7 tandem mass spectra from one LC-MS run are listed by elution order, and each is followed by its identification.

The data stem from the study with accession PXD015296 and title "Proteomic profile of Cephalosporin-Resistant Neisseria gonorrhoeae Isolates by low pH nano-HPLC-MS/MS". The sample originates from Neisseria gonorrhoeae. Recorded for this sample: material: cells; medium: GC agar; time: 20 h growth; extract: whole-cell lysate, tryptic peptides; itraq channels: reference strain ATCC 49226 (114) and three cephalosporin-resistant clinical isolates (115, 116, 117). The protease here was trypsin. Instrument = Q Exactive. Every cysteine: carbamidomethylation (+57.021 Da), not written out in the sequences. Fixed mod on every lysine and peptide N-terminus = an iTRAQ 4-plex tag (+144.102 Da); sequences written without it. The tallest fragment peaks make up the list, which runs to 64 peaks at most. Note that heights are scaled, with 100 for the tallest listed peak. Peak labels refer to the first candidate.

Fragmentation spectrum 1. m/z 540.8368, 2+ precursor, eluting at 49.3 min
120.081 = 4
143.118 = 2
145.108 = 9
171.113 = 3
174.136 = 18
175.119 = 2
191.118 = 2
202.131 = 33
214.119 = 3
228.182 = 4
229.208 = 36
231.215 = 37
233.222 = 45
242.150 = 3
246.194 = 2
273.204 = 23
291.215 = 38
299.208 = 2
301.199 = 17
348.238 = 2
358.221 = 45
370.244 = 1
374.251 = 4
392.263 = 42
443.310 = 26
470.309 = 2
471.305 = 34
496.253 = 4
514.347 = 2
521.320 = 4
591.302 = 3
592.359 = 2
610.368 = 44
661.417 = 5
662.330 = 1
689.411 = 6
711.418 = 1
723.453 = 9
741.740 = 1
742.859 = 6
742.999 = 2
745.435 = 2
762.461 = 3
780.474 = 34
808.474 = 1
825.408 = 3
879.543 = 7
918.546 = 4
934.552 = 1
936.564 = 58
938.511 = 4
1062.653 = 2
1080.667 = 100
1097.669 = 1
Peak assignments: 1080.667 [prec+], 358.221 [b3+], 610.368 [y4+], 392.263 [y2+], 291.215 [y1+], 780.474 [y6+], 471.305 [b4+], 202.131 [b1+], 443.310 [a4+], 273.204 [a2+], 174.136 [a1+], 301.199 [b2+], 723.453 [y5+], 145.108 [whole tag], 879.543 [y7+], 689.411 [b6+], 661.417 [a6+], 120.081 [imm F], 521.320 [y3-H2O+], 374.251 [y2-H2O+], 242.150 [int. GLA], 171.113 [int. GL], 762.461 [y6-H2O+], 143.118 [int. GL-CO], 592.359 [y4-H2O+]
Plausible peptides: {"GVGLAFTK": "almost certain, 99%"}
Calculated monoisotopic mass: 1079.6583 Da; Error: +0.7 ppm; Matched intensity: 69%; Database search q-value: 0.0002; Precursor neutral mass: 1079.659 Da

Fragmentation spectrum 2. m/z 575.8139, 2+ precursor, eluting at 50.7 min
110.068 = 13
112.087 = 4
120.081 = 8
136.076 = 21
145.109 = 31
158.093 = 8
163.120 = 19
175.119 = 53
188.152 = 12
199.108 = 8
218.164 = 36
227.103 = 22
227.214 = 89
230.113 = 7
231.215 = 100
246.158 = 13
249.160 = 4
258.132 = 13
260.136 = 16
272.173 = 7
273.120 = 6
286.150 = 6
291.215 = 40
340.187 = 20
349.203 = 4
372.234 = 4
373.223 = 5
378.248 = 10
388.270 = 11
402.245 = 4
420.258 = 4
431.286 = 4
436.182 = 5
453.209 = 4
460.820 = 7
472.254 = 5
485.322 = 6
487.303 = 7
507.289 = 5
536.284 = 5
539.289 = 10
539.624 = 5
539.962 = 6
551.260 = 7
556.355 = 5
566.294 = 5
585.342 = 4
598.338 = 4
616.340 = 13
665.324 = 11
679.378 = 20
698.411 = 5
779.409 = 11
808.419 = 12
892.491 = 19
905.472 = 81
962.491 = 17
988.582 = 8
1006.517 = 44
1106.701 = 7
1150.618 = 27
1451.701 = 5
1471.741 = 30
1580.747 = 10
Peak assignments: 905.472 [y7+], 175.119 [y1+], 218.164 [a1+], 145.109 [whole tag], 1150.618 [prec+], 136.076 [imm Y], 340.187 [y5++], 679.378 [y5+], 246.158 [b1+], 808.419 [y6+], 158.093 [y1-NH3+], 273.120 [y2-NH3+], 566.294 [y4+], 472.254 [b3+], 698.411 [b5+], 436.182 [y3-NH3+], 112.087 [imm R-NH3], 585.342 [b4+], 453.209 [y3+]
Plausible peptides: {"TPELLYDR": "almost certain, 99%"}
Calculated monoisotopic mass: 1149.6152 Da; Error: -1.7 ppm; Matched intensity: 36%; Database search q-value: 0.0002; Precursor neutral mass: 1149.613 Da

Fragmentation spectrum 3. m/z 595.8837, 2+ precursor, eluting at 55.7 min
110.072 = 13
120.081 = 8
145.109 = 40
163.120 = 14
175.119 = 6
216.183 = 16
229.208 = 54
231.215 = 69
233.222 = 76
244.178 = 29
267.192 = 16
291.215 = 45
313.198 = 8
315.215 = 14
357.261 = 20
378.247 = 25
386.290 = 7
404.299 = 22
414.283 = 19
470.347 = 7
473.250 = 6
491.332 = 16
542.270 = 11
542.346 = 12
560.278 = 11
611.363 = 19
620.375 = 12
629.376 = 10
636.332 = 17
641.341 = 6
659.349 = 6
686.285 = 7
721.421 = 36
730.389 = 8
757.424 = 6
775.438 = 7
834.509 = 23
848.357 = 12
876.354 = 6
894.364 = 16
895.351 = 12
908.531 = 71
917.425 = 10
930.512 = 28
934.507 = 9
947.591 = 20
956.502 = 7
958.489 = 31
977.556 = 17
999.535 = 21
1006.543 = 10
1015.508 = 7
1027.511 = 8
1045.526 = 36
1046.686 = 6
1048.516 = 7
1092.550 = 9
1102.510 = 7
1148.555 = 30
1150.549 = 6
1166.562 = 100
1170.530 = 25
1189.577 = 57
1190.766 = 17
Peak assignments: 291.215 [y1+], 145.109 [whole tag], 721.421 [y5+], 244.178 [b1+], 378.247 [y2+], 834.509 [y6+], 947.591 [y7+], 357.261 [b2+], 1190.766 [prec+], 491.332 [y3+], 216.183 [a1+], 620.375 [y4+], 470.347 [b3+]
Plausible peptides: {"VIITELSK": "almost certain, 99%"}
Calculated monoisotopic mass: 1189.7526 Da; Error: +0.2 ppm; Matched intensity: 23%; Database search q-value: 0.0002; Precursor neutral mass: 1189.753 Da

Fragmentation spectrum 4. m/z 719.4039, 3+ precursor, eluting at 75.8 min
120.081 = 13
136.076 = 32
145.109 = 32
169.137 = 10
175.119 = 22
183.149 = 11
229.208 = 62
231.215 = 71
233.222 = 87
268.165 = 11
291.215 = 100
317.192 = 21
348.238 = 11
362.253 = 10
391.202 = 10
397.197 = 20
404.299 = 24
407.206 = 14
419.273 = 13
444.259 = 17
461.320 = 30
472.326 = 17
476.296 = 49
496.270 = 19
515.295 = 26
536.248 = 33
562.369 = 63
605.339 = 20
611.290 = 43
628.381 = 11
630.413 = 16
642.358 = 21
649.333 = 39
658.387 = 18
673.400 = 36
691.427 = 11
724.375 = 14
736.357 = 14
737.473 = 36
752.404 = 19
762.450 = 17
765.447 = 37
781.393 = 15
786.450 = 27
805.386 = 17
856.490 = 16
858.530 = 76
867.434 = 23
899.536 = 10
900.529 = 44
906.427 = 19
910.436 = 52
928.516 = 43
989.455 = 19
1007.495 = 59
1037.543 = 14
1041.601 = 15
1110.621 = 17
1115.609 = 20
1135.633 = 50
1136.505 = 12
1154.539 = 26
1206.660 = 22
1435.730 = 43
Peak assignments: 928.516 [b5+], 765.447 [b4+], 136.076 [imm Y], 145.109 [whole tag], 786.450 [y7+], 175.119 [y1+], 1115.609 [y10+], 658.387 [y6+], 1110.621 [b7-H2O+], 472.326 [y4+], 1041.601 [b6+], 899.536 [y8+]
Plausible peptides: {"KQGYYLSEIQADAILR": "highly likely, 90%"}
Calculated monoisotopic mass: 2155.1881 Da; Error: +0.8 ppm; Matched intensity: 16%; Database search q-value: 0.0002; Precursor neutral mass: 2155.190 Da
Apparently also in the isolation window: DHVDLGEPLGLDFEGGAK [z=3] - 291.215 [y1+], 362.253 [y2+], 397.197 [b2+], 419.273 [y3+], 476.296 [y4+], 605.339 [y5+], 611.290 [b4+], 724.375 [b5+], 752.404 [y6+], 781.393 [b6+], 867.434 [y7+], 910.436 [b7+], 1007.495 [b8+], 1037.543 [y9+]

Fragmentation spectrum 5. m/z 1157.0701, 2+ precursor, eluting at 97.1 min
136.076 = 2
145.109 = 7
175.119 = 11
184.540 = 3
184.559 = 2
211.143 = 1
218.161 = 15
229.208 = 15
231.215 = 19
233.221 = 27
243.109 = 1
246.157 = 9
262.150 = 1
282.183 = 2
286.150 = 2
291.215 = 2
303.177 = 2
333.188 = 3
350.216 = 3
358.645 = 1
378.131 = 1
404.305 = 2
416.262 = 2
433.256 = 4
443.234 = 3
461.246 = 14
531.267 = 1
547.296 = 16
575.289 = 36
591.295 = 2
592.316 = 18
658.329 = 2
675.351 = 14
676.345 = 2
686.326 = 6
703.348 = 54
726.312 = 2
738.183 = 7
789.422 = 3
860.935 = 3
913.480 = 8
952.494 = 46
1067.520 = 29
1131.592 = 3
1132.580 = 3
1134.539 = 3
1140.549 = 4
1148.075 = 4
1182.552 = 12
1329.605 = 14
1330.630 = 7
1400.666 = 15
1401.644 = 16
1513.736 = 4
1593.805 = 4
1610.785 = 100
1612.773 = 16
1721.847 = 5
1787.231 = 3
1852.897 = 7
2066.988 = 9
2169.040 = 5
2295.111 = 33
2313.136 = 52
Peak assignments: 1610.785 [y13+], 703.348 [b5+], 2313.136 [prec+], 952.494 [y7+], 575.289 [b4+], 1067.520 [y8+], 547.296 [y4+], 218.161 [a1+], 1400.666 [y11+], 461.246 [b3+], 1329.605 [y10+], 675.351 [a5+], 1182.552 [y9+], 175.119 [y1+], 246.157 [b1+], 913.480 [b7+], 145.109 [whole tag], 1852.897 [y15+], 686.326 [b5-NH3+], 1513.736 [y12+], 433.256 [a3+], 1148.075 [prec-H2O++], 789.422 [y6+], 333.188 [b2+], 1131.592 [b9+], 443.234 [b3-H2O+], 676.345 [y5+], 658.329 [y5-H2O+], 136.076 [imm Y], 416.262 [y3+], 286.150 [y2-NH3+], 282.183 [int. PLA], 303.177 [y2+], 211.143 [int. PL], 378.131 [int. FDD], 243.109 [int. QN]
Plausible peptides: {"TSQNQPLAFDDYLEMLQR": "almost certain, 99%"}
Calculated monoisotopic mass: 2312.1229 Da; Error: +1.2 ppm; Matched intensity: 70%; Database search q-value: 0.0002; Precursor neutral mass: 2312.126 Da

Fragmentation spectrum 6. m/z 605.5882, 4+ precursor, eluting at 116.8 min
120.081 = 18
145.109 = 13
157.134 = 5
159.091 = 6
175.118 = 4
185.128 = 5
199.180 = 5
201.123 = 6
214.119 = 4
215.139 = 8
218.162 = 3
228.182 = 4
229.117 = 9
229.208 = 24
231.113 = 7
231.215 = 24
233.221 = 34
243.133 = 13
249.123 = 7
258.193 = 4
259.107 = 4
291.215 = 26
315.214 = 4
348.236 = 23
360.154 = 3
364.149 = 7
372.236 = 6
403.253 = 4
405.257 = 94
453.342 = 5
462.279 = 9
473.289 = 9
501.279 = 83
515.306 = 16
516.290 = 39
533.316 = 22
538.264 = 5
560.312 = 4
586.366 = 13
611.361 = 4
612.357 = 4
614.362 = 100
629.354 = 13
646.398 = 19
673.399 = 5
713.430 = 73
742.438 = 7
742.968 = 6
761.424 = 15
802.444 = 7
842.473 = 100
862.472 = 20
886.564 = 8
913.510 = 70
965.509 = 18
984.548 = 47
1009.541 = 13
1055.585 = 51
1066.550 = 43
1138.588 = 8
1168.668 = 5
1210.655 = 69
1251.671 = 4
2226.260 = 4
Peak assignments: 842.473 [b7+], 614.362 [b5+], 405.257 [y3+], 501.279 [b4+], 713.430 [b6+], 913.510 [b8+], 1055.585 [b10+], 984.548 [b9+], 516.290 [y4-NH3+], 291.215 [y1+], 348.236 [y2+], 533.316 [y4+], 862.472 [y7+], 646.398 [y5+], 120.081 [imm F], 515.306 [y4-H2O+], 761.424 [y6+], 586.366 [a5+], 145.109 [whole tag], 243.133 [int. EI], 1009.541 [y8+], 229.117 [int. VE], 215.139 [int. EI-CO], 1138.588 [y9+], 231.113 [int. FT-H2O], 364.149 [int. FTD], 249.123 [int. FT], 201.123 [int. VE-CO], 372.236 [b3+], 157.134 [int. AI-CO], 1168.668 [b11+], 185.128 [int. AI], 214.119 [int. AAA], 258.193 [b1+], 315.214 [b2+], 1251.671 [y10+]
Plausible peptides: {"LGGEIVEAAAILEFTDLQGGK": "almost certain, 99%"}
Calculated monoisotopic mass: 2418.3250 Da; Error: -0.5 ppm; Matched intensity: 74%; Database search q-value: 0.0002; Precursor neutral mass: 2418.324 Da

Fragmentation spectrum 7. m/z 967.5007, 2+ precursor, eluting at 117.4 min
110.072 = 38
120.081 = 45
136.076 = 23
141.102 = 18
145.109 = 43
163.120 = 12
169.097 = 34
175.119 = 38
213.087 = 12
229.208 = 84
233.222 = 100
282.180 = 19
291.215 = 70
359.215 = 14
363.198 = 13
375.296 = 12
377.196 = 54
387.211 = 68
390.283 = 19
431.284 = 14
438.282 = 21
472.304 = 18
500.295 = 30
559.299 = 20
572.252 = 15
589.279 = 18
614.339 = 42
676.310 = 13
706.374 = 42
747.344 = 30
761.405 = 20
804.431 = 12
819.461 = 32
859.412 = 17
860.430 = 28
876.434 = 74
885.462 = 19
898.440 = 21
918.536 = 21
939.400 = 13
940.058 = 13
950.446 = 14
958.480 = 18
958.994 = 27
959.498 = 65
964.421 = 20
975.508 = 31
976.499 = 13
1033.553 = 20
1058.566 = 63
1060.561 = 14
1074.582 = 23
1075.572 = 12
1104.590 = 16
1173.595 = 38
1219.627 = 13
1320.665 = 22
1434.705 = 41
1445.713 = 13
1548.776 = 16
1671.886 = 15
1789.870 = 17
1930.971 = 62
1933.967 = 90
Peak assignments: 876.434 [b7+], 387.211 [b3+], 959.498 [y9+], 1058.566 [y10+], 377.196 [y3+], 120.081 [imm F], 145.109 [whole tag], 614.339 [b5+], 1434.705 [y13+], 175.119 [y1+], 1173.595 [y11+], 975.508 [b8+], 500.295 [b4+], 747.344 [y7+], 860.430 [y8+], 958.994 [prec-NH3++], 1320.665 [y12+], 761.405 [b6+], 472.304 [a4+], 589.279 [y5+], 859.412 [b7-NH3+], 572.252 [y5-NH3+], 359.215 [a3+], 676.310 [y6+], 213.087 [int. PD]
Plausible peptides: {"AGNLNFDVVIASPDAMR": "almost certain, 99%"}
Calculated monoisotopic mass: 1932.9849 Da; Error: +1.0 ppm; Matched intensity: 45%; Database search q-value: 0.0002; Precursor neutral mass: 1932.987 Da